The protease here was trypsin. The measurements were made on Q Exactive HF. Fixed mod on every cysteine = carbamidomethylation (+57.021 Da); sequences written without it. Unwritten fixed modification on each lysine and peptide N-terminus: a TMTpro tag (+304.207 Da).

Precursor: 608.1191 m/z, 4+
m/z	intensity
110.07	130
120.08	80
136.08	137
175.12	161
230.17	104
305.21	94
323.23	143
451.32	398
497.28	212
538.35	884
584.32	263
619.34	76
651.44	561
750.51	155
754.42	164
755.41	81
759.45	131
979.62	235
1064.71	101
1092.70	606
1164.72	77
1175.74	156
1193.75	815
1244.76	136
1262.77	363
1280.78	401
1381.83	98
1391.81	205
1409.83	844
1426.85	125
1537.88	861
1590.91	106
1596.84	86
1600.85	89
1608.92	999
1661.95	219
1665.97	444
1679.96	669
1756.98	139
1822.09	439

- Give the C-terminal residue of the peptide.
  K = lysine.

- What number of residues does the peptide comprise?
  Number of residues: 15.

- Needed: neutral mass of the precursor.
  (m/z − 1.00728) × 4 = 2428.447 Da.

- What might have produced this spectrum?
  KQGGITSEQAAVISK, probability 0.99

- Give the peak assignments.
  305.21 → cleaved tag
451.32 → y1
538.35 → y2
651.44 → y3
750.51 → y4
979.62 → b4
1064.71 → a5
1092.70 → b5
1175.74 → b6-H2O
1193.75 → b6
1262.77 → b7-H2O
1280.78 → b7
1381.83 → a8
1391.81 → b8-H2O
1409.83 → b8
1537.88 → b9
1590.91 → b10-H2O
1608.92 → b10
1661.95 → b11-H2O
1679.96 → b11

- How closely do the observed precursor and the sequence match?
  The calculated m/z comes out at 608.1191, for an error of +0.1 ppm.

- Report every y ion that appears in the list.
  y1, y2, y3 and y4.

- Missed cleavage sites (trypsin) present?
  The number of missed sites is 1: after K1.

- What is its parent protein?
  COMM domain-containing protein 1 (Commd1, A0ABK0LU39), residues 81 to 95 (shared; other genes: 1).